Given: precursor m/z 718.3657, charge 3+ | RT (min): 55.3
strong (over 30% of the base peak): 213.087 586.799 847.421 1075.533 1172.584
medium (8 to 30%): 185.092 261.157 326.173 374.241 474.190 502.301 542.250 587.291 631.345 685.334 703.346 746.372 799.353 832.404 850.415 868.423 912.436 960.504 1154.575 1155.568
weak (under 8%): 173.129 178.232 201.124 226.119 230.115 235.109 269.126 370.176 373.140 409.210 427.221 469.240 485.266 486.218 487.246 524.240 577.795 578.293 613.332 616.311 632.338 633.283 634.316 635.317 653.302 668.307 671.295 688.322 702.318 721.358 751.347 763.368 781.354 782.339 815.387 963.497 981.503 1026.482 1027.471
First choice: VTQGTFSFLPDLTDEQINK, 0.99
PTMs: none
Molecular formula: C96H149N23O33
Theoretical neutral mass: 2152.0688 Da
Explained intensity: 74%
Bond coverage: 13 of 18
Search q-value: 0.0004
Measured neutral mass: 2152.075 Da
Fragment matches: y2 = 261.157, y3 = 374.241, y4 = 502.301, y5 = 631.345, y6 = 746.372, y7 = 847.421, y8 = 960.504, y9 = 1075.533, y10 = 1172.584, y10^2 = 586.799, b2 = 201.124, b6 = 634.316, b7 = 721.358, b8 = 868.423, b9 = 981.503, y5-H2O = 613.332, y10-H2O = 1154.575, y10-NH3 = 1155.568, y10-H2O^2 = 577.795, b5-H2O = 469.240, b6-H2O = 616.311, b7-H2O = 703.346, b8-H2O = 850.415, b9-H2O = 963.497, a2 = 173.129, internal PD-CO = 185.092, internal PD = 213.087, internal TQ = 230.115, internal FS = 235.109, internal LPD = 326.173, internal DEQ = 373.140, internal PDLT = 427.221, internal DEQI = 486.218, internal PDLTD = 542.250, internal PDLTDE = 671.295, y10-H2O^2 isotope = 578.293

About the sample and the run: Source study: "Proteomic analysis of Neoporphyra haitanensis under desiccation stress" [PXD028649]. Sample from Pyropia haitanensis. Conditions of this sample: material: thalli; treatment: hydrated (control). Digestion protease: trypsin. The measurements used Orbitrap Fusion Lumos as the mass spectrometer and HCD for fragmentation.